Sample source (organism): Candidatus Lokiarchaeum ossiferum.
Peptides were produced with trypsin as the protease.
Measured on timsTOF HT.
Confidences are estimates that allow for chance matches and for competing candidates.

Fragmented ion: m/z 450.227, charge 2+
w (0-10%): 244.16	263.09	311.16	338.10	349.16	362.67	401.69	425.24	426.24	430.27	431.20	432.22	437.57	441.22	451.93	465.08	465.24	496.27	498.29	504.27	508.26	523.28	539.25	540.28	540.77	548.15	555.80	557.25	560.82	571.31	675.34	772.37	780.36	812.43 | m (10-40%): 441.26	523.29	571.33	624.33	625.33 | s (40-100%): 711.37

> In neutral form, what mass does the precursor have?
A neutral mass of 898.439 Da follows from (m/z − 1.00728) × 2.

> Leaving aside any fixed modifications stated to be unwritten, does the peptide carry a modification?
Nope.

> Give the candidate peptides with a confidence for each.
- STSTATGFK (prob. 98%)

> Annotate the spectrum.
[(441.22, "precursor-H2O²⁺"), (523.29, "y5"), (624.33, "y6"), (711.37, "y7"), (812.43, "y8")]

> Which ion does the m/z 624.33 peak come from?
The signal at m/z 624.33 corresponds to y6, namely the last 6 residues (TATGFK), charge 1+.

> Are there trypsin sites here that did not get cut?
Missed cleavages: none.

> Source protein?
Uncharacterized protein (NEF87_002897, A0ABY6HW77), residues 267 to 275.